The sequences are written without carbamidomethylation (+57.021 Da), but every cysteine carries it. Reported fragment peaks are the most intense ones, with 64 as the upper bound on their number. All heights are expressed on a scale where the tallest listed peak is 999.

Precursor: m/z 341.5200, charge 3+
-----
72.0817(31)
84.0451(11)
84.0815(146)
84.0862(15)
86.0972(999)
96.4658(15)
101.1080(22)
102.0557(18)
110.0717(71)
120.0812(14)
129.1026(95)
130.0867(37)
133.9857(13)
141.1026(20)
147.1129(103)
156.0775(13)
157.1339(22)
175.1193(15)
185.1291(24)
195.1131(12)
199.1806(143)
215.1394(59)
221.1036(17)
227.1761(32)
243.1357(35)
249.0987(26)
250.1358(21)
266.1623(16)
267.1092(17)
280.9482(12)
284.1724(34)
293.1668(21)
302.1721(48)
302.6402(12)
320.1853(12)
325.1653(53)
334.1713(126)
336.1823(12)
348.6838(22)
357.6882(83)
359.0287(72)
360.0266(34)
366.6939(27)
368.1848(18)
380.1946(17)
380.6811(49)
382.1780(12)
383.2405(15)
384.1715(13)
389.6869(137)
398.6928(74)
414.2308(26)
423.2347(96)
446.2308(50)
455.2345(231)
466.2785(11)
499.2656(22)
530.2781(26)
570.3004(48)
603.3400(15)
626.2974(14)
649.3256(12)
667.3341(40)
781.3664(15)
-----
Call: LLEHM(+15.99)VHK [confident]
Mods: oxidation on M5
Monoisotopic mass: 1021.5379 Da
Precursor error: +0.3 ppm
Matched intensity: 79%
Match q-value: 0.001
Source protein: Ucr-1 (WBGene00111182, A0A2A6CQV5)
Location: 78-85
Protein's organism: Pristionchus pacificus
Order not shown by the fragments: none
Fragment assignments:
86.0972: imm. L/I
455.2345: y7++
84.0815: imm. K-NH3
199.1806: a2
389.6869: y6-H2O++
334.1713: y5++
147.1129: y1
423.2347: y7-CH4SO++
129.1026: y1-H2O
398.6928: y6++
110.0717: imm. H
215.1394: int(LE-CO)
446.2308: y7-H2O++
302.1721: y5-CH4SO++
667.3341: y5
130.0867: y1-NH3
243.1357: int(LE)
284.1724: y2
227.1761: b2
72.0817: imm. V
366.6939: y6-CH4SO++
249.0987: int(EH-H2O)
530.2781: y4
101.1080: imm. K
102.0557: imm. E
267.1092: int(EH)
380.1946: int(LEH)
266.1623: y2-H2O
383.2405: y3
603.3400: y5-CH4SO
384.1715: int(HM(+15.99)V)
320.1853: precursor-CH4SO+++
84.0451: imm. E-H2O
466.2785: y4-CH4SO

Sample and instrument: Organisms in this study: Caenorhabditis briggsae and Pristionchus pacificus. Enzyme: trypsin. Instrument: Q Exactive Plus, HCD.